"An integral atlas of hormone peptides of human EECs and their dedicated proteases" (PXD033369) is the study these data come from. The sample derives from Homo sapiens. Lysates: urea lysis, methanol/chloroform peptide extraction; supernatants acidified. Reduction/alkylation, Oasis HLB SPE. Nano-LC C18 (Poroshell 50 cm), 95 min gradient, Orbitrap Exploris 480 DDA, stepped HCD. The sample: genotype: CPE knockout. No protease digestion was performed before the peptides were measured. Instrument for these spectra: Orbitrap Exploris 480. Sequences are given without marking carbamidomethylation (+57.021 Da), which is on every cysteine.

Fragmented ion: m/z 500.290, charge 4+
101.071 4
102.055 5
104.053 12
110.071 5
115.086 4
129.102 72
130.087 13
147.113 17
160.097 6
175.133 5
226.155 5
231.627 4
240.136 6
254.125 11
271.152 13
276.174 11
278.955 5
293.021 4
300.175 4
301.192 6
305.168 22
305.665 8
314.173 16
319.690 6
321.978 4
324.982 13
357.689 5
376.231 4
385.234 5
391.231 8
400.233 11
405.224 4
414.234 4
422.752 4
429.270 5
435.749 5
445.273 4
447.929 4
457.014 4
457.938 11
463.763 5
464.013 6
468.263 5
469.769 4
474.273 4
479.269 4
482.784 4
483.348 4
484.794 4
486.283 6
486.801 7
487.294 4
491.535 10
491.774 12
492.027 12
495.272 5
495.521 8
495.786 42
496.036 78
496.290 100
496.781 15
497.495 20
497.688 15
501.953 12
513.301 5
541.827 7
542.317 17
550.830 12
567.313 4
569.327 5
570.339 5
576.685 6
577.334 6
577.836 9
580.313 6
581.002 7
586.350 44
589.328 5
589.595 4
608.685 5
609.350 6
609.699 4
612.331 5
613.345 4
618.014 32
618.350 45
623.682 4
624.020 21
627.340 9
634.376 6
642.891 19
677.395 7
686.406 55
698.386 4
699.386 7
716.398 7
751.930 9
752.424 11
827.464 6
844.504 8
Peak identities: 147.113 y1 +K, 445.273 y4 +VAQ, 301.192 y5^2+ +R, 716.398 y6 +D, 844.504 y7 +K, 422.752 y7^2+, 486.801 y8^2+ +K, 550.830 y9^2+ +Q, 586.350 y10^2+ +A, 391.231 y10^3+, 642.891 y11^2+ +L, 686.406 y12^2+ +S, 457.938 y12^3+, 751.930 y13^2+ +M, 271.152 b2 +NR, 627.340 b5 +PKM, 314.173 b5^2+, 357.689 b6^2+ +S, 827.464 b7 +L, 414.234 b7^2+, 699.386 b12^2+, 618.014 b16^3+, 129.102 y1-H2O, 130.087 y1-NH3, 698.386 y6-H2O, 541.827 y9-H2O^2+, 542.317 y9-NH3^2+, 577.334 y10-H2O^2+, 634.376 y11-NH3^2+, 677.395 y12-H2O^2+, 254.125 b2-NH3, 479.269 b4-NH3, 240.136 b4-NH3^2+, 305.168 b5-H2O^2+, 305.665 b5-NH3^2+, 405.224 b7-H2O^2+, 495.786 parent-H2O^4+, 496.036 parent-NH3^4+, 226.155 internal-PK, 400.233 internal-KDR, 101.071 Imm-Q, 104.053 Imm-M, 496.290 parent-NH3^4+ M+1, 618.350 b16^3+ M+1
Possible peptides: {"NRPKMSLAQKKDRVAQK": 0.99}
Modified residues: none; Molecular formula: C84H152N30O24S; Intensity explained: 68%; Bonds covered: 12 of 16; Source protein: Large ribosomal subunit protein uL18 (RPL5, P46777); Protein positions: 267-283; Protein's organism: Homo sapiens; Observed mass: 1997.131 Da